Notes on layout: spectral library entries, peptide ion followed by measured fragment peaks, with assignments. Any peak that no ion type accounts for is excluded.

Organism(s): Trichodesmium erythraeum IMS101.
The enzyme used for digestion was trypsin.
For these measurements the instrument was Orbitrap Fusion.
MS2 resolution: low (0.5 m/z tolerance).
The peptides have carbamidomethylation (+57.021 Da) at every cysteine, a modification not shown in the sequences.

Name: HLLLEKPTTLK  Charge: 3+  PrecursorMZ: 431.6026
#1 [129.2]=100 [y(1)-H2O]
#2 [147.1]=35 [y(1)]
#3 [181.1]=15 [y(3)++]
#4 [223.2]=74 [a(2)]
#5 [251.1]=97 [b(2)]
#6 [260.2]=20 [y(2)]
#7 [280.1]=23 [y(5)++]
#8 [346.2]=80 [b(3)-H2O]
#9 [361.2]=22 [y(3)]
#10 [364.2]=57 [b(3)]
#11 [365.2]=18 [b(3) isotope]
#12 [444.3]=11 [y(4)-H2O]
#13 [449.3]=11 [a(4)]
#14 [462.2]=27 [y(4)]
#15 [477.3]=30 [b(4)]
#16 [478.3]=13 [b(4) isotope]
#17 [559.3]=75 [y(5)]
#18 [560.3]=31 [y(5) isotope]
#19 [578.3]=10 [y(10)++]
#20 [606.3]=23 [b(5)]
#21 [607.3]=10 [b(5) isotope]
Estimated probability: 99%